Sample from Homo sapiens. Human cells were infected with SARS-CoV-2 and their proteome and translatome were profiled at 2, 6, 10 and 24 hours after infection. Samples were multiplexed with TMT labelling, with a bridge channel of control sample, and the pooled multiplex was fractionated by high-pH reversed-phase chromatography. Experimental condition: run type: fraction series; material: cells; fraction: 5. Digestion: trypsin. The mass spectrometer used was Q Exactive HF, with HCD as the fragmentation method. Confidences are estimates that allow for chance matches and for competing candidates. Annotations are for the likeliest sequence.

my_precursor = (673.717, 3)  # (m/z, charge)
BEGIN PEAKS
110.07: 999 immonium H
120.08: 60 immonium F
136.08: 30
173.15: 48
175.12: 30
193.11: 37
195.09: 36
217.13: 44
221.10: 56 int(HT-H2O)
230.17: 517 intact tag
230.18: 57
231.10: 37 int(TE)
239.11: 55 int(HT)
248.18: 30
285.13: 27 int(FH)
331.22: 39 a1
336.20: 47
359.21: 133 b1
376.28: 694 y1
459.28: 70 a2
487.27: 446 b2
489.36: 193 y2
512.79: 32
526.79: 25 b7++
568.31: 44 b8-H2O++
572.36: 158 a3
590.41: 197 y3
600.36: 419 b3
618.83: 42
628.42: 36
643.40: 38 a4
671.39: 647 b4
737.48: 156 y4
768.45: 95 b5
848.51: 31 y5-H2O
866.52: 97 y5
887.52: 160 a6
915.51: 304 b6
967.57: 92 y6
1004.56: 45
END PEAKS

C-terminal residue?
Lysine [K].

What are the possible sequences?
* (+229.16)-EQIAPFHTEFTIK(+229.16): 0.99

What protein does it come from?
Conserved oligomeric Golgi complex subunit 3 (COG3, Q96JB2), residues 621 to 633.

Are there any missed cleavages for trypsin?
It has none.